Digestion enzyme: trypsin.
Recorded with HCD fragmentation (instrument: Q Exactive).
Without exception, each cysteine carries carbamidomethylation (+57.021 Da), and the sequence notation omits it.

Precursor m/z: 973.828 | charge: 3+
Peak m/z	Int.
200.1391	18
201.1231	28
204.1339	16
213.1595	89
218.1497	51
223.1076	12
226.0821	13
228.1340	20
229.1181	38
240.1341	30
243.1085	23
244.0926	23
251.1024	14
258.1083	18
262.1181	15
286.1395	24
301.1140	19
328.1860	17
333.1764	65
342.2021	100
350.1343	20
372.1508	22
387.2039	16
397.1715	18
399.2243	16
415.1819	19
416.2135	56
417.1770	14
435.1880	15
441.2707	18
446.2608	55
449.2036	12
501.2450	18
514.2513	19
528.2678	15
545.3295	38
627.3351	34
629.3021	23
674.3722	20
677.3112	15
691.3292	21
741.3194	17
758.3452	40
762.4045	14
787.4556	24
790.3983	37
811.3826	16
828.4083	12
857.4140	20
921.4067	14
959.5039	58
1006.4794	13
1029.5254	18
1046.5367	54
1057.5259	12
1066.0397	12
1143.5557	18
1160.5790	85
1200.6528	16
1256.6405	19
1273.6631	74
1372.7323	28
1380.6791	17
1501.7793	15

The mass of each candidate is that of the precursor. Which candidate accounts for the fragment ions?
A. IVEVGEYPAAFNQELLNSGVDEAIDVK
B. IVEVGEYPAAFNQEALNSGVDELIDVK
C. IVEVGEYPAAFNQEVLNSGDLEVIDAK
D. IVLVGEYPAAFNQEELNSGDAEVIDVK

C (IVEVGEYPAAFNQEVLNSGDLEVIDAK). b and y ions with a match: 10 for A, 8 for B, 18 for C and 1 for D.

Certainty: very strong, 99%
Labelled peaks:
- y2, 218.1497
- y3, 333.1764
- y4, 446.2608
- y5, 545.3295
- y6, 674.3722
- y7, 787.4556
- y9, 959.5039
- y10, 1046.5367
- y11, 1160.5790
- y12, 1273.6631
- y13, 1372.7323
- y14, 1501.7793
- b2, 213.1595
- b3, 342.2021
- b4, 441.2707
- b6, 627.3351
- b7, 790.3983
- b10, 1029.5254
- y2-18, 200.1391
- y2-17, 201.1231
- y11-17, 1143.5557
- y12-17, 1256.6405
- a7, 762.4045
- int(LN), 228.1340
- int(VE), 229.1181
- int(PAA), 240.1341
- int(NQ), 243.1085
- int(QE), 258.1083
- int(FN), 262.1181
- int(EVG), 286.1395
- int(VEV), 328.1860
- int(GEY), 350.1343
- int(NQE), 372.1508
- int(PAAF), 387.2039
- int(VIDA), 399.2243
- int(EVGE), 415.1819
- int(VGEY), 449.2036
- int(PAAFN), 501.2450
- int(PAAFNQ), 629.3021